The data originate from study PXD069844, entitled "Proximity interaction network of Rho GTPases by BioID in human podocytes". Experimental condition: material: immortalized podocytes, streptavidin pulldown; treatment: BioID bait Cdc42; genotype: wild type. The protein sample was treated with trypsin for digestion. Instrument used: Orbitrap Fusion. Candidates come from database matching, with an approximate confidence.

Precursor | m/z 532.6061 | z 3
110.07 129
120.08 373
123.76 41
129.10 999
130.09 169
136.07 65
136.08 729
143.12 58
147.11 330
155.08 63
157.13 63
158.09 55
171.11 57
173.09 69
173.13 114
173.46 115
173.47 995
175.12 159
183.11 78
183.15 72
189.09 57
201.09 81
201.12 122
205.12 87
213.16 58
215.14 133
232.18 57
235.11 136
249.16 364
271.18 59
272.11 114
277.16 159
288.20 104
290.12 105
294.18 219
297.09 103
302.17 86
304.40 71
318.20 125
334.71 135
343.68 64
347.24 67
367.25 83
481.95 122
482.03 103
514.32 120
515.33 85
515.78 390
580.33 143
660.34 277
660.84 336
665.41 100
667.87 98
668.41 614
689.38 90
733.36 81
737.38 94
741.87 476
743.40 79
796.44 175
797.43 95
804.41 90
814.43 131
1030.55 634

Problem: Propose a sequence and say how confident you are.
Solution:
#1 IYC(cm)KPHFNQLFK (99%)

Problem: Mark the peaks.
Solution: 110.07 [immonium H], 120.08 [immonium F], 129.10 [y1-18], 130.09 [y1-17], 136.08 [immonium Y], 147.11 [y1], 249.16 [a2], 277.16 [b2], 294.18 [y2], 515.78 [y8^2], 660.34 [y10^2], 660.84 [y10^2 iso1], 733.36 [y11-17^2], 737.38 [int. PHFNQL], 741.87 [y11^2], 796.44 [y6], 1030.55 [y8]

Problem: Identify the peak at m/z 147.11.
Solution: m/z 147.11 is due to y1, that is, the last residue (K), charge 1+.

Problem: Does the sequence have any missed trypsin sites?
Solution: It has none.

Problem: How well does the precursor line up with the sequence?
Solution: The theoretical m/z is 532.6061, which gives an error of -0.1 ppm.

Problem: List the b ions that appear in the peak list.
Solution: b2.